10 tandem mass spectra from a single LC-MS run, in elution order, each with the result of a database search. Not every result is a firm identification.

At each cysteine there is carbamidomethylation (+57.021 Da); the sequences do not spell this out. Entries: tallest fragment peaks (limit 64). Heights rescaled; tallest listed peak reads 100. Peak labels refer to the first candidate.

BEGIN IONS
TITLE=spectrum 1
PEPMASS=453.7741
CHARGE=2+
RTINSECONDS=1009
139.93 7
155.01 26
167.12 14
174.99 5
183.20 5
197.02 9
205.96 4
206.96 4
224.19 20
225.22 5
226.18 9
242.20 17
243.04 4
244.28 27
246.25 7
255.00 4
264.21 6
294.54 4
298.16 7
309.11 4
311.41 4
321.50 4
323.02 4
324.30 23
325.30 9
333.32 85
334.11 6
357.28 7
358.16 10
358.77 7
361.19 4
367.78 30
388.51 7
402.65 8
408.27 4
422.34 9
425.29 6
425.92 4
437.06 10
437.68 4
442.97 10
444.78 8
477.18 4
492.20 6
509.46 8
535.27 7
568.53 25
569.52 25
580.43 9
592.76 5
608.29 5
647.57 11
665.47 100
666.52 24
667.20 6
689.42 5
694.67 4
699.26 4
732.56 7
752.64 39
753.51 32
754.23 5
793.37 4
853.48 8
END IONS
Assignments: 244.28 y2+, 568.53 y5+, 665.47 y6+, 333.32 y6++, 752.64 y7+, 155.01 b2+, 242.20 b3+, 535.27 b6+, 226.18 y2-H2O+, 224.19 b3-H2O+, 666.52 y6+ isotope
Best match: GPSPPVKPK
Certainty: almost certain
Calculated monoisotopic mass: 905.5335 Da
Observed mass: 905.534 Da

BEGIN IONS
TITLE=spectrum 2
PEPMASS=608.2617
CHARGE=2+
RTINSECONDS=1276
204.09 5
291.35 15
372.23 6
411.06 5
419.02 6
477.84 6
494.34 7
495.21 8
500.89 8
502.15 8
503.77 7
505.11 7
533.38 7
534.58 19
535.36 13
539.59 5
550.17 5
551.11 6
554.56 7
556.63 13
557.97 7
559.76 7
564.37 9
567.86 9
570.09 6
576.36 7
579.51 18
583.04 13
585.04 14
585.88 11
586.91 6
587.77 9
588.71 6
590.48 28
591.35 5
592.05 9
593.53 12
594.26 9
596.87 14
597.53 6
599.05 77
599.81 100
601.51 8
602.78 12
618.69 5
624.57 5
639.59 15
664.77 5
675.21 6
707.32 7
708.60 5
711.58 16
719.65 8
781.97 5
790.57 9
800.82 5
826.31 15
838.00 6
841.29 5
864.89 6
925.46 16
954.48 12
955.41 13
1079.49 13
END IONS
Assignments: 204.09 y2+, 291.35 y3+, 564.37 y5+, 711.58 y6+, 826.31 y7+, 954.48 y8+, 477.84 y8++, 505.11 b4+, 925.46 b7+, 372.23 b3-H2O+, 599.05 precursor-H2O++
Best match: FNQDM(ox)CLSGK
Certainty: almost certain
Calculated monoisotopic mass: 1214.5060 Da
Observed mass: 1214.509 Da

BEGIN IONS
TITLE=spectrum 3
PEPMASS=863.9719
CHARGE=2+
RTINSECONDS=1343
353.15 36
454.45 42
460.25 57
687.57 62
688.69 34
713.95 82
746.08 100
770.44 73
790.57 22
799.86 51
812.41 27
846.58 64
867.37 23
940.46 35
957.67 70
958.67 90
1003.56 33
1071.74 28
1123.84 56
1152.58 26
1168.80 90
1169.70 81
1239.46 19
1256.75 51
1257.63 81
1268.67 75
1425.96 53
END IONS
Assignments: 957.67 y9+, 1071.74 y10+, 1168.80 y11+, 1425.96 y14+, 770.44 b8+, 867.37 b9+, 1268.67 b13+, 454.45 b5-H2O+, 1169.70 y11+ isotope
Best match: LSTGLSPNPATTKPQSK
Certainty: almost certain
Calculated monoisotopic mass: 1725.9261 Da
Observed mass: 1725.929 Da

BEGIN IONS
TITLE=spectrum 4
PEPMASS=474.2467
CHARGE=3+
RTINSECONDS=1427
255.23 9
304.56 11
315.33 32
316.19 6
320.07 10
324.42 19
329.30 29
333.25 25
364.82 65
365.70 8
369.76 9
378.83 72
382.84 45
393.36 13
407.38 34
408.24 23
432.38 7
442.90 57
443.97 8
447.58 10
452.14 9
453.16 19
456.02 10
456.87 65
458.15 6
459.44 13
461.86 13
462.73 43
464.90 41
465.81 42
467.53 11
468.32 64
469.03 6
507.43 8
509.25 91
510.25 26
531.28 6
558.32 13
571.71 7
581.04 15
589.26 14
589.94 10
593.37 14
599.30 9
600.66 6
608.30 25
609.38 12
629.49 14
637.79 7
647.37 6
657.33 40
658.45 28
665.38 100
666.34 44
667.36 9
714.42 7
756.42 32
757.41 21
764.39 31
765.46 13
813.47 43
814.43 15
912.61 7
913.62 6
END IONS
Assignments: 408.24 y4+, 509.25 y5+, 255.23 y5++, 608.30 y6+, 665.38 y7+, 333.25 y7++, 764.39 y8+, 382.84 y8++, 432.38 y9++, 629.49 y13++, 558.32 b5+, 657.33 b6+, 329.30 b6++, 756.42 b7+, 378.83 b7++, 813.47 b8+, 407.38 b8++, 912.61 b9+, 456.87 b9++, 507.43 b10++, 581.04 b11++, 637.79 b13++, 647.37 y7-H2O+, 369.76 b7-H2O++, 571.71 b11-H2O++, 468.32 precursor-H2O+++, 510.25 y5+ isotope, 666.34 y7+ isotope, 765.46 y8+ isotope, 814.43 b8+ isotope
Best match: YGTHVVVGVTM(ox)GGK
Certainty: almost certain
Calculated monoisotopic mass: 1419.7180 Da
Observed mass: 1419.718 Da

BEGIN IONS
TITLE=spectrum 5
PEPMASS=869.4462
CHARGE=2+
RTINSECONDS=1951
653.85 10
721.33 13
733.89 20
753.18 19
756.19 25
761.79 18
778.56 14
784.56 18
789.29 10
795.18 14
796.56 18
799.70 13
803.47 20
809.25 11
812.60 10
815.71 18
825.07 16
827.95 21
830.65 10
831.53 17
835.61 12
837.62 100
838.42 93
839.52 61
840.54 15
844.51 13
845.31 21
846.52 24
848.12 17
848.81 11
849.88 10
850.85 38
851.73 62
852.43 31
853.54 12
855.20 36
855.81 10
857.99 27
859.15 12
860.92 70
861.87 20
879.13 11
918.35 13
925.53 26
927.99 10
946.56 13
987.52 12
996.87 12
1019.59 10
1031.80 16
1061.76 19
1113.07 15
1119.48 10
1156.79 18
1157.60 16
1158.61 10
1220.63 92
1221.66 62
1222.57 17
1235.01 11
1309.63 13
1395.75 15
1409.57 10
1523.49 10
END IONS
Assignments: 1220.63 y11+, 925.53 b9-H2O+, 860.92 precursor-H2O++, 1221.66 y11+ isotope
Best match: SKQSSPSLQFSLM(ox)GPK
Certainty: highly likely
Calculated monoisotopic mass: 1736.8767 Da
Observed mass: 1736.878 Da

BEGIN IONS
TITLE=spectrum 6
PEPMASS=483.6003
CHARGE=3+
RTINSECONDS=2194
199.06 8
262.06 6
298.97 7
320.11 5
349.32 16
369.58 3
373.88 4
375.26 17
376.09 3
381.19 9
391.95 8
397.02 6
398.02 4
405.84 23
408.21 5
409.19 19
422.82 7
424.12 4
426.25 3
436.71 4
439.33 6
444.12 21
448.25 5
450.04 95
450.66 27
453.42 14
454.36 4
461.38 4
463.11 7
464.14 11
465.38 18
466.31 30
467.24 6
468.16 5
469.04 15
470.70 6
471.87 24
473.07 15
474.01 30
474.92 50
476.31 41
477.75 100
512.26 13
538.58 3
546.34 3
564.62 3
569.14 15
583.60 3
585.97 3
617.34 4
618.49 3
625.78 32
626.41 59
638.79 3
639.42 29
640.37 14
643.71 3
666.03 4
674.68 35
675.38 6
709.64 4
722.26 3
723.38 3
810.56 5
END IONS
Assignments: 262.06 y2+, 375.26 y3+, 476.31 y4+, 639.42 y5+, 512.26 y8++, 569.14 y9++, 625.78 y10++, 674.68 y11++, 450.04 y11+++, 199.06 b2+, 426.25 b4+, 349.32 b6++, 810.56 b7+, 405.84 b7++, 408.21 b4-H2O+, 409.19 b4-NH3+, 477.75 precursor-H2O+++, 376.09 y3+ isotope, 640.37 y5+ isotope
Best match: TPNIRDIYTLSR
Certainty: about even
Runners-up: TPNIRDLYTLSR (about even)
Leucine and isoleucine cannot be told apart here.
Observed mass: 1447.779 Da

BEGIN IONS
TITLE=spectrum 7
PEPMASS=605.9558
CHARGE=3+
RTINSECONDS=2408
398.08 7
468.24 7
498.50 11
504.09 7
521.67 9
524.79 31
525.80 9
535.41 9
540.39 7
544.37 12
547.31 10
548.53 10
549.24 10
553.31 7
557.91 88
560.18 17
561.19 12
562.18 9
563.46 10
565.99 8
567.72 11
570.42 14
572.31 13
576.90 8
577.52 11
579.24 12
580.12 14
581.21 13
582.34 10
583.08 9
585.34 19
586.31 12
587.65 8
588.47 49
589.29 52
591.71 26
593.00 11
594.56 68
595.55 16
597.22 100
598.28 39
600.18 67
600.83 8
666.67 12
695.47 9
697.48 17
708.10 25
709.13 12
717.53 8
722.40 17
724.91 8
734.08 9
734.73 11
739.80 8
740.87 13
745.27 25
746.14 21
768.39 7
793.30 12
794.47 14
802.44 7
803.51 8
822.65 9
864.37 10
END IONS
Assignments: 697.48 y5+, 768.39 y6+, 802.44 y13++, 468.24 b8++, 524.79 b9++, 739.80 b13++, 600.18 precursor-H2O+++
Best match: VLM(ox)DEM(ox)AIIATEEYR
Certainty: highly likely
Calculated monoisotopic mass: 1814.8430 Da
Observed mass: 1814.846 Da

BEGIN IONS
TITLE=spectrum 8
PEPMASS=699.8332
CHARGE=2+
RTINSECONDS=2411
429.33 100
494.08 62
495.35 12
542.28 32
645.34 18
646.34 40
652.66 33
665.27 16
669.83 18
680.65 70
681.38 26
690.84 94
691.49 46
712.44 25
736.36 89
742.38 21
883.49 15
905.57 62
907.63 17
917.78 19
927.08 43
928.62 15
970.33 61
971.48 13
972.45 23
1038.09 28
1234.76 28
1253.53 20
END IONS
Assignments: 494.08 y4+, 736.36 y6+, 883.49 y7+, 970.33 y8+, 542.28 y9++, 429.33 b4+, 905.57 b8+, 645.34 b6-H2O+, 1234.76 b11-H2O+, 690.84 precursor-H2O++, 971.48 y8+ isotope
Best match: SDILSFNQMSEK
Certainty: highly likely
Calculated monoisotopic mass: 1397.6497 Da
Observed mass: 1397.652 Da

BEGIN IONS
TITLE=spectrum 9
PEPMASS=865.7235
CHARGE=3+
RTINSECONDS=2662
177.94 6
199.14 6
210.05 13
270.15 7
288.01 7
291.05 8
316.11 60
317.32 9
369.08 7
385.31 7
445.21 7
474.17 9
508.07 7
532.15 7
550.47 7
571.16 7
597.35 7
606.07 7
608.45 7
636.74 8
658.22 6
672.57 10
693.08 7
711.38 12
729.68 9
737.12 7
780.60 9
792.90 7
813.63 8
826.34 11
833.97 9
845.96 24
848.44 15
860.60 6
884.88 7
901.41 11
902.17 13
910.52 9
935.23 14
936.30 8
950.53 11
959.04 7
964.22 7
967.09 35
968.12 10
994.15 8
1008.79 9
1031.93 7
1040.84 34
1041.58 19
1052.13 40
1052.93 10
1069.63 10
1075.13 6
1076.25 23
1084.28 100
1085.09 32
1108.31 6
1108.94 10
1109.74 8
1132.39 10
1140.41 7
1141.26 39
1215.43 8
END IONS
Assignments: 291.05 y3+, 711.38 y6+, 826.34 y7+, 1215.43 y10+, 608.45 y10++, 672.57 y11++, 737.12 y12++, 780.60 y13++, 845.96 y14++, 967.09 y16++, 1040.84 y17++, 1084.28 y18++, 1140.41 y19++, 316.11 b3+, 1075.13 y18-H2O++, 288.01 a3+
Best match: SDILSFNQMSEKFNQDM(ox)CLSGK
Certainty: almost certain
Calculated monoisotopic mass: 2594.1451 Da
Observed mass: 2594.149 Da

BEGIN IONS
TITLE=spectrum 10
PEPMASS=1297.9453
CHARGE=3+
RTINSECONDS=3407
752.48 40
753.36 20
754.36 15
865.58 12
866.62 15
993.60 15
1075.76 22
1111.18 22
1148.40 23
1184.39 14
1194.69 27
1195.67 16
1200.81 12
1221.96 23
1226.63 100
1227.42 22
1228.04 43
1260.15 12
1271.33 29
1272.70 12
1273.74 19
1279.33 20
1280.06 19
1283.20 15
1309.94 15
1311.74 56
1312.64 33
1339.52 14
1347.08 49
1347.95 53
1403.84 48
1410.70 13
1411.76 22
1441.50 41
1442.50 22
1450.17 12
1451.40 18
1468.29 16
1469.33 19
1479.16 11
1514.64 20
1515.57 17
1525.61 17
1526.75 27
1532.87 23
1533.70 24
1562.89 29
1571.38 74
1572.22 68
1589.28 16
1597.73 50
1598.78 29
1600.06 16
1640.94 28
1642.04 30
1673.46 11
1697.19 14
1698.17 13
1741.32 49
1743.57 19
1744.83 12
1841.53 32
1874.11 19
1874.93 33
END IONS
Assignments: 752.48 y6+, 865.58 y7+, 993.60 y9+, 1194.69 y11+, 1410.70 y13+, 1525.61 y14+, 1743.57 y16+, 1148.40 y20++, 1347.08 y24++, 1697.19 y30++, 1441.50 b14+, 1597.73 b15+, 1184.39 b21++, 1450.17 b26++, 1479.16 b27++, 1514.64 b28++, 753.36 y6+ isotope, 1195.67 y11+ isotope, 1442.50 b14+ isotope, 1598.78 b15+ isotope
Best match: VIAESLSEEEIAGLREM(ox)FQAM(ox)DTDNSGAITFDELK
Certainty: highly likely
Calculated monoisotopic mass: 3890.8078 Da
Observed mass: 3890.814 Da

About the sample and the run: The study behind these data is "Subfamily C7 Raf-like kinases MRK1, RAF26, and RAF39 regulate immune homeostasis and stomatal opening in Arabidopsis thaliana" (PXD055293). Sampled organism(s): Arabidopsis thaliana. Conditions of this sample: extract: anti-GFP immunoprecipitation. Protease for the digest: trypsin. These spectra were measured on Orbitrap Fusion. Low-resolution MS/MS; allow 0.5 m/z on fragment masses.